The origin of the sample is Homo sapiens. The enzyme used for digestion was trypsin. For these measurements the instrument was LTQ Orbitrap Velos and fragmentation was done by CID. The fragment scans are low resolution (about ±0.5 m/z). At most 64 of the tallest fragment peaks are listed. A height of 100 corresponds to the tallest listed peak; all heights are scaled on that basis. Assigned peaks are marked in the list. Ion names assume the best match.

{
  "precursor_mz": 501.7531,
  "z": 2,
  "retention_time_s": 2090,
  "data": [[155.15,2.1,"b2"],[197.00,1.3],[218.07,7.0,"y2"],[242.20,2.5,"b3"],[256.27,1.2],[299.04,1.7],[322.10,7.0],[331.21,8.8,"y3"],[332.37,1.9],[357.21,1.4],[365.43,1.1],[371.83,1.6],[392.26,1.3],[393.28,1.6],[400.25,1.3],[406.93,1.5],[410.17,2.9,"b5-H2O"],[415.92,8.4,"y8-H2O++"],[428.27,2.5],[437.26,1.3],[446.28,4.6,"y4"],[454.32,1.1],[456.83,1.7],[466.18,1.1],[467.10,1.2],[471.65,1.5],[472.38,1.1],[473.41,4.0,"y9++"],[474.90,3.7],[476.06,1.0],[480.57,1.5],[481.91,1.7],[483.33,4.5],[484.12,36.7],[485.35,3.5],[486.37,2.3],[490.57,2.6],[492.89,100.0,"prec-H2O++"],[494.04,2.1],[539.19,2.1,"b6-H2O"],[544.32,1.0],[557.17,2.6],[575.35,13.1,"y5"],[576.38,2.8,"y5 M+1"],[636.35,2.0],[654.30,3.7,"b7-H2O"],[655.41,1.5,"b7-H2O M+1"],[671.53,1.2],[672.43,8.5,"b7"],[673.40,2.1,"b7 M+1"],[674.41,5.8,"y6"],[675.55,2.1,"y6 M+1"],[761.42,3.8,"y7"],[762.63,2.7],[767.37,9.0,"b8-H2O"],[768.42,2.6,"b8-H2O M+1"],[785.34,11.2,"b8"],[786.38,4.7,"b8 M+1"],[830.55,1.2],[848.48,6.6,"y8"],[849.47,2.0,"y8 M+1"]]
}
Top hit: GPSSVEDIKA [very high]
Mods: none | Precursor error: -11.3 ppm | Explained intensity: 68% | Cleavages seen: 8 of 9 | From protein: Nucleophosmin (NPM1, P06748) | Taxon: Homo sapiens | Termini: one end was not made by the enzyme